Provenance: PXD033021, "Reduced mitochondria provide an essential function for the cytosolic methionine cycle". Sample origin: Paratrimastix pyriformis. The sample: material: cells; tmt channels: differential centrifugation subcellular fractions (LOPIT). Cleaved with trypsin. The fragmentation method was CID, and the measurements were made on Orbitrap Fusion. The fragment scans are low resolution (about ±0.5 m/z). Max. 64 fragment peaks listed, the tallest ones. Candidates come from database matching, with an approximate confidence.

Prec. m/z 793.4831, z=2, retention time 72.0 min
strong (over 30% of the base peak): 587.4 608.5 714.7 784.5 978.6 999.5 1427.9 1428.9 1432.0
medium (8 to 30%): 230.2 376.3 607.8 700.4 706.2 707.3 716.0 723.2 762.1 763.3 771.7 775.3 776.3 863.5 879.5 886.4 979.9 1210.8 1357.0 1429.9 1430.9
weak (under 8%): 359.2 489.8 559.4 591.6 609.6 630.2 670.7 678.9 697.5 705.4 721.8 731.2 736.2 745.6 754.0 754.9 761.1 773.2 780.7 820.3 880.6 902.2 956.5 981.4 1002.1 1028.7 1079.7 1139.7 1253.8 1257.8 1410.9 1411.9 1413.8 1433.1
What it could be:
  [TMT6plex]-K[TMT6plex]LYDTMK[TMT6plex] [99%]
Mods: a TMT 6/10/11-plex tag on the N-terminus, a TMT 6/10/11-plex tag on K1 and a TMT 6/10/11-plex tag on K7; Formula: C64[13C]12H127N12[15N]3O18S; Monoisotopic mass: 1584.9518 Da; Error: -0.1 ppm; Explained intensity: 44%; Bond coverage: 6 of 6; Source protein: Neurofilament triplet l (PAPYR_1711, A0ABQ8UR48); Protein positions: 1581-1587; Organism: Paratrimastix pyriformis; Residues whose order the peaks leave open: none
Fragment assignments:
376.3  y(1)
608.5  y(3)
723.2  y(4)
886.4  y(5)
999.5  y(6)
587.4  b(1)
700.4  b(2)
863.5  b(3)
978.6  b(4)
1079.7  b(5)
1210.8  b(6)
359.2  y(1)-NH3
705.4  y(4)-H2O
559.4  a(1)
784.5  p-H2O++
609.6  y(3) isotope